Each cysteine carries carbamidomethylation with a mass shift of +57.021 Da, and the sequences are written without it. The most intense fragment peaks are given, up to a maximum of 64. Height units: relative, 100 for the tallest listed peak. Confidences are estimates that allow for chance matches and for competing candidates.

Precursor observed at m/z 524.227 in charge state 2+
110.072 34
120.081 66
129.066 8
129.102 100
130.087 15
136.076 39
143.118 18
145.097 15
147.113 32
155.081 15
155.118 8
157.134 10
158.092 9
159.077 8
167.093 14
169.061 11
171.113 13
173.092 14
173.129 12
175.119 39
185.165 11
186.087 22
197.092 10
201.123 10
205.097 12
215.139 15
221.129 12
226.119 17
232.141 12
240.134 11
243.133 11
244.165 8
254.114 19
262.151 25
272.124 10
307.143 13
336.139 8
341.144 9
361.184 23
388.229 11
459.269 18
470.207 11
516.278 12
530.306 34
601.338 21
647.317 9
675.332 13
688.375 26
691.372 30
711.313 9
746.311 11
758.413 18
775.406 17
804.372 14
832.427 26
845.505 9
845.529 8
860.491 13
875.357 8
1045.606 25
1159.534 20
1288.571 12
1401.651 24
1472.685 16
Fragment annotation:
mz,ion
147.113,y1+
307.143,y2+
470.207,y3+
746.311,y5+
875.357,y6+
173.092,b2+
129.102,y1-H2O+
130.087,y1-NH3+
155.081,b2-H2O+
145.097,a2+
120.081,Imm-F
136.076,Imm-Y
Assignment: ATEFEYCK (85%)
Modifications: only the fixed ones
Molecular formula: C46H66N10O16S
Monoisotopic mass: 1046.4379 Da
Explained intensity: 29%
From protein: MD-2-related lipid-recognition domain-containing protein (LOC100838414, I1H3M4)
Observed mass: 1046.439 Da

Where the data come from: Sample from Brachypodium distachyon. Recorded for this sample: material: leaf; health: healthy; extract: co-immunoprecipitation eluate, in-gel trypsin digest. Proteolytic enzyme: trypsin. The measurements were made on Q Exactive HF. Peaks come from MaxQuant's processed lists, in which most multiply charged fragments are given as 1+.